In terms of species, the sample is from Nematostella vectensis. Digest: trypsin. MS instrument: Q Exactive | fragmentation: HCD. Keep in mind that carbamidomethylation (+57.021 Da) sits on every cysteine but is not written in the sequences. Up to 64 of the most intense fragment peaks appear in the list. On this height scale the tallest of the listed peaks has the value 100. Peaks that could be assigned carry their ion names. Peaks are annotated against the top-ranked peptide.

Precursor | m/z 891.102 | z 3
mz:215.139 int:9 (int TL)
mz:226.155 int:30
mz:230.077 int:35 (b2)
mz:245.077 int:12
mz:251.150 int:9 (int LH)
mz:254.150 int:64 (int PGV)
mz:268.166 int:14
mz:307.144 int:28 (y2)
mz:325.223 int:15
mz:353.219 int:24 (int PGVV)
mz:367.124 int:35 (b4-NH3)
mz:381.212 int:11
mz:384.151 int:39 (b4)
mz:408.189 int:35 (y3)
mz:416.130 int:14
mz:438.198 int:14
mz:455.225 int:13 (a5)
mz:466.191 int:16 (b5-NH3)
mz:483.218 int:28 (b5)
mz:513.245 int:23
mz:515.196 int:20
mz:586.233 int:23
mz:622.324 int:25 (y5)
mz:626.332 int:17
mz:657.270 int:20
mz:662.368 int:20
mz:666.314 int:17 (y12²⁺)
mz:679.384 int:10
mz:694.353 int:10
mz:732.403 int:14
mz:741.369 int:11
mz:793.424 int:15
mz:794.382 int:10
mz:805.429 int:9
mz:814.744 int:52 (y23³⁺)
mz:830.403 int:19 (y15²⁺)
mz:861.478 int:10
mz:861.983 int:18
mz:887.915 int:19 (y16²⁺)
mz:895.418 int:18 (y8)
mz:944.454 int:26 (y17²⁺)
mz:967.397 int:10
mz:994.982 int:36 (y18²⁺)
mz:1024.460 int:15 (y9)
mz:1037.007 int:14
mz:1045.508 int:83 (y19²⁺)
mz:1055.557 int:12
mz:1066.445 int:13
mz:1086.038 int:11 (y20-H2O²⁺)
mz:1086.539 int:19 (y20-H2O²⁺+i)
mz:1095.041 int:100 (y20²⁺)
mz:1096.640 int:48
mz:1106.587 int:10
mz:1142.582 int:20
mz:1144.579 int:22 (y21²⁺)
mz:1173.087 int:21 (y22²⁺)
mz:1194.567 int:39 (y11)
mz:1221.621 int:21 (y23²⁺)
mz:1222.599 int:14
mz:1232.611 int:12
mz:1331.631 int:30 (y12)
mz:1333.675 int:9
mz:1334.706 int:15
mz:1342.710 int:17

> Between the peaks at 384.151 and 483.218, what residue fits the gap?
The gap is 99.067, which matches valine (V), residue mass 99.068.

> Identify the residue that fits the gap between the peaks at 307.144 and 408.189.
With a residue mass of 101.048, threonine (T) matches the gap of 101.045.

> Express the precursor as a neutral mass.
The m/z less the proton mass (1.00728), all multiplied by 3, is 2670.284 Da.

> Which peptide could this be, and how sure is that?
1. DNPGVVTTLDNTLHGLETGDTITCK (99%)